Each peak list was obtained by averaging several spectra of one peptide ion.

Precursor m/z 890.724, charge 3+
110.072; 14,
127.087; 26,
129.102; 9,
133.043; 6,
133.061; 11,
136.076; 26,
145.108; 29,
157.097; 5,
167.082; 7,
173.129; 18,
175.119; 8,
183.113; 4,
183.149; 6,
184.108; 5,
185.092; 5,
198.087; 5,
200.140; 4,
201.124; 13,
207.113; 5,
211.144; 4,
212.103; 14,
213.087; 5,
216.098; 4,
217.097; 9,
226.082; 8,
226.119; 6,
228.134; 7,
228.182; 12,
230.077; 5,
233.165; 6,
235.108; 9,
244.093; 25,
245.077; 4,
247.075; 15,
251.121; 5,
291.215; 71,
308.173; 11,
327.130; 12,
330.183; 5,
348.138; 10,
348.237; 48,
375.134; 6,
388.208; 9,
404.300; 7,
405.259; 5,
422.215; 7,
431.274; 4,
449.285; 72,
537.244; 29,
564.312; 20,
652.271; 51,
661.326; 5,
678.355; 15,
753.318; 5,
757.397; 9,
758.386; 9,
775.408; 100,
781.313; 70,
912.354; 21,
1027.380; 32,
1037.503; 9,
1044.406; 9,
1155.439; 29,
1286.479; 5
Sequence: [iTRAQ4plex]-YNDDEMDQMFSLFDPNDTGK[iTRAQ4plex], probability 99%
Mods: an iTRAQ 4-plex tag on the N-terminus and an iTRAQ 4-plex tag on K20
Calculated monoisotopic mass: 2669.1505 Da
Matched intensity: 81%
Backbone bonds with an ion: 16 of 19
Labelled peaks: y6 (775.41) | y3 (449.29) | y1 (291.22) | b5 (781.31) | b4 (652.27) | y2 (348.24) | b7 (1027.38) | b3 (537.24) | b8 (1155.44) | intact tag (145.11) | imm. Y (136.08) | internal-DQ (244.09) | b6 (912.35) | y4 (564.31) | internal-SL-CO (173.13) | internal-MD (247.08) | y5 (678.36) | internal-PN (212.10) | internal-SL (201.12) | internal-DPN (327.13) | b1 (308.17) | y8 (1037.50) | y6++ (388.21) | internal-FS (235.11) | y6-H2O (757.40) | internal-FS-H2O (217.10) | b2 (422.22) | internal-MDQ (375.13) | internal-DP-CO (185.09) | a5 (753.32) | internal-ND (230.08) | internal-PN-CO (184.11) | internal-DP (213.09) | internal-FS-CO (207.11) | b9 (1286.48) | y5-NH3 (661.33) | y3-H2O (431.27) | internal-DE (245.08) | internal-DQ-CO (216.10) | internal-SL-H2O (183.11)

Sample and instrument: The sample derives from Plasmodium falciparum. Fragment ions were generated by HCD.